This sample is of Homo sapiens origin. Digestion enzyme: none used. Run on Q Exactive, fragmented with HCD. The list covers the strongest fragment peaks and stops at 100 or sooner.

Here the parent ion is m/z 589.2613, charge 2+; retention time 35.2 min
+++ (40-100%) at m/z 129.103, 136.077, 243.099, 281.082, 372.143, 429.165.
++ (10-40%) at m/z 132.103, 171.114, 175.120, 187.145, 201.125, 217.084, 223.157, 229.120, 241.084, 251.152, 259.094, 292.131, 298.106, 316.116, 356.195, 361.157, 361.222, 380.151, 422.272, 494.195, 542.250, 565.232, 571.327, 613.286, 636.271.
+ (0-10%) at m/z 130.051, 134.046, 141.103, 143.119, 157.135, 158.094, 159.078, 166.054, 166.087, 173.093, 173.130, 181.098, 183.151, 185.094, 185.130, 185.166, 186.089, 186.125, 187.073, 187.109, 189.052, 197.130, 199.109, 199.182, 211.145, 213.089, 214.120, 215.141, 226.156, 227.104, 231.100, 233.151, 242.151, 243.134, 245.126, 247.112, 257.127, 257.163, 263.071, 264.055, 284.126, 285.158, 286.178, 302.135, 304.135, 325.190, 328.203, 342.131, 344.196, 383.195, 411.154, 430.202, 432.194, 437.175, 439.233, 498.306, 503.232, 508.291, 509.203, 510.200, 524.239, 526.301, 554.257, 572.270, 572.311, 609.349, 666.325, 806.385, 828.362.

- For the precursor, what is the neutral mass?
  1176.508 Da. Working: subtract the proton mass 1.00728 from the m/z, then multiply by 2.

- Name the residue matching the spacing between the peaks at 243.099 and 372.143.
  The distance between the peaks is 129.044, which fits the residue mass of glutamate (E), 129.043.

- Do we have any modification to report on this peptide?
  Yes. On the peptide: acetylation on the N-terminus and oxidation on M11.

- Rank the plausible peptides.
  1. [Acetyl]-AEEGIAAGGVM[Oxidation]D [near certain]

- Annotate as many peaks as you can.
  134.046  y1
281.082  y2
380.151  y3
437.175  y4
494.195  y5
565.232  y6
636.271  y7
243.099  b2
372.143  b3
429.165  b4
542.250  b5
613.286  b6
217.084  y2-CH4SO
263.071  y2-H2O
572.270  y7-CH4SO
411.154  b4-H2O
524.239  b5-H2O
186.089  int(AGG)
214.120  int(GGV)
242.151  int(GIA)
257.127  int(AAGG)
285.158  int(AGGV)
298.106  int(EEG-H2O)
304.135  int(GVM[Oxidation])
316.116  int(EEG)
361.157  int(GGVM[Oxidation])

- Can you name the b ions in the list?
  b2, b3, b4, b5 and b6.

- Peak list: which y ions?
  y1, y2, y3, y4, y5, y6 and y7.

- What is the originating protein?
  Small ribosomal subunit protein eS12 (RPS12, P25398), residues 2 to 13.